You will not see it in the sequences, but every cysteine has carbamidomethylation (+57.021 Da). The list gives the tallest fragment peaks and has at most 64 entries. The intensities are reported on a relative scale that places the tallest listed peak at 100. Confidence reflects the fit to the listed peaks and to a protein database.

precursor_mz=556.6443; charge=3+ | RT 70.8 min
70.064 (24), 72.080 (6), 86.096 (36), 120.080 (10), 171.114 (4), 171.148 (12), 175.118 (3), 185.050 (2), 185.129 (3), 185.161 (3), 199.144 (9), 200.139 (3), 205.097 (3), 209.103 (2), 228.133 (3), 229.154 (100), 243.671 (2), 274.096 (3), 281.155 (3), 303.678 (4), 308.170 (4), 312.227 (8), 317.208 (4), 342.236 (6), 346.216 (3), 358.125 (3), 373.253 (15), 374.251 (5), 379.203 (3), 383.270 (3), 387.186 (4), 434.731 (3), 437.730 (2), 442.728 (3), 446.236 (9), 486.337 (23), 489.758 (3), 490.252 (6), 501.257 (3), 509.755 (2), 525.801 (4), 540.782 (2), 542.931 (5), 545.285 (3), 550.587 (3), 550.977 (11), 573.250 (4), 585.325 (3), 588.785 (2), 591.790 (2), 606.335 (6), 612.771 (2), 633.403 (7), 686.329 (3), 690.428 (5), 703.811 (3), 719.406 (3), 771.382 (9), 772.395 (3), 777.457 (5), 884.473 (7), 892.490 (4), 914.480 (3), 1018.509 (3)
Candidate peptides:
* GLHAINLGDSGFIVVR, probability 99%
Calculated monoisotopic mass: 1666.9155 Da; Mass error: -2.6 ppm; Intensity explained: 41%; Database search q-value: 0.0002; Observed mass: 1666.911 Da
Fragment assignments: 72.080 imm. V, 86.096 imm. L/I, 120.080 imm. F, 171.114 b2, 175.118 y1, 243.671 y4²⁺, 308.170 b3, 312.227 IVV internal, 317.208 y5²⁺, 373.253 y3, 379.203 b4, 437.730 b9-NH3²⁺, 446.236 b9²⁺, 486.337 y4, 489.758 b10²⁺, 509.755 b11-NH3²⁺, 550.977 p-NH3³⁺, 591.790 b12²⁺, 606.335 b6, 633.403 y5, 690.428 y6, 719.406 b7, 777.457 y7, 892.490 y8, 1018.509 b11-NH3

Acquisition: Sample: Morus alba. The enzyme used for digestion was trypsin. Fragmentation was carried out by CID, with 6550 iFunnel Q-TOF LC/MS as the instrument.